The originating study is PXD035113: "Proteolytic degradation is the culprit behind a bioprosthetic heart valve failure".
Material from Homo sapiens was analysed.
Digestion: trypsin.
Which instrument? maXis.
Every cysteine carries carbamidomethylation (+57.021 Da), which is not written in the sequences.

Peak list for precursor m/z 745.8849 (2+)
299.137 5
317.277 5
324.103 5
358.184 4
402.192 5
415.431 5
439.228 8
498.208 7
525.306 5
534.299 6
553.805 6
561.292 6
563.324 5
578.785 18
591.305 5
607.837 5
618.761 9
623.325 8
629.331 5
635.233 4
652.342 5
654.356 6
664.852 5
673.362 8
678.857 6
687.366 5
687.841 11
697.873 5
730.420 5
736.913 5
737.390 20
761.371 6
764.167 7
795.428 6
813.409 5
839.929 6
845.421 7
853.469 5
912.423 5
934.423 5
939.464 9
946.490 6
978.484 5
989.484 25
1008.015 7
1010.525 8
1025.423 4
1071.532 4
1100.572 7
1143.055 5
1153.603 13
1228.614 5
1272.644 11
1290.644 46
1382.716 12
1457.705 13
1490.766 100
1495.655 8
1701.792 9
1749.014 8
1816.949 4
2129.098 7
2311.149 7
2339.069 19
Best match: SLHTLFGDKLCTV, 65%
Interpreted peaks: precursor (1490.766), y(11) (1290.644), y(10) (1153.603), b(11) (1272.644), y(8) (939.464), b(4) (439.228), b(5)-H2O (534.299)